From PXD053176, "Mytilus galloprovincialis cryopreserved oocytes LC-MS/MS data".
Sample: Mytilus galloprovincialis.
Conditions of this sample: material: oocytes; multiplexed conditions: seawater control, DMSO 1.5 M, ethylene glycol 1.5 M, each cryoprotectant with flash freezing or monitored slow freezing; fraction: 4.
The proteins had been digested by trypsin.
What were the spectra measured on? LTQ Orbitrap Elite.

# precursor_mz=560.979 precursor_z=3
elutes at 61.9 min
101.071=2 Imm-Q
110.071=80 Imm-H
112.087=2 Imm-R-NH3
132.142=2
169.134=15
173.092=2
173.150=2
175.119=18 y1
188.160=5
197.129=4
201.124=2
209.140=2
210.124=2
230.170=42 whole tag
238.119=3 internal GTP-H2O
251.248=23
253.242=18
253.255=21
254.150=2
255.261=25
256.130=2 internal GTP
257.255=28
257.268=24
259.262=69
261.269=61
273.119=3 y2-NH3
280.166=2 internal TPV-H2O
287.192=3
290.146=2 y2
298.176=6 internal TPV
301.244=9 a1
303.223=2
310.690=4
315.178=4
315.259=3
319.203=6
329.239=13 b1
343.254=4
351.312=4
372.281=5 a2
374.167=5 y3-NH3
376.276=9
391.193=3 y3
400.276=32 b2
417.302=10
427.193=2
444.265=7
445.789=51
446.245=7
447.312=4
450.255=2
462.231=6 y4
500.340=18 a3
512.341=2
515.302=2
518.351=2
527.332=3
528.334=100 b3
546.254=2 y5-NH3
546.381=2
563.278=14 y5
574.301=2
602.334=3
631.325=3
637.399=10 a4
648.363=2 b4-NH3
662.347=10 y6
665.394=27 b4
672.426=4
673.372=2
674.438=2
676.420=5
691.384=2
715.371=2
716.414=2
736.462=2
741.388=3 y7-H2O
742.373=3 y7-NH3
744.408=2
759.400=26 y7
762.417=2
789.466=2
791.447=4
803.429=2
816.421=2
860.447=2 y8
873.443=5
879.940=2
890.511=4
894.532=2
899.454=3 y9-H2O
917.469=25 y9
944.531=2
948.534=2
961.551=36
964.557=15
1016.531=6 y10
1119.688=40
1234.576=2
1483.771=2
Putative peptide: [TMT6plex]-VAQHVGTPVTATDR
Reliability: 99%
Monoisotopic mass: 1679.9158 Da; Cleavages seen: 13 of 13; Protein: Protocadherin Fat 4 (MGAL_10B050667, A0A8B6C553); Residues: 2783-2796; Organism: Mytilus galloprovincialis; Stretches of unproven order: none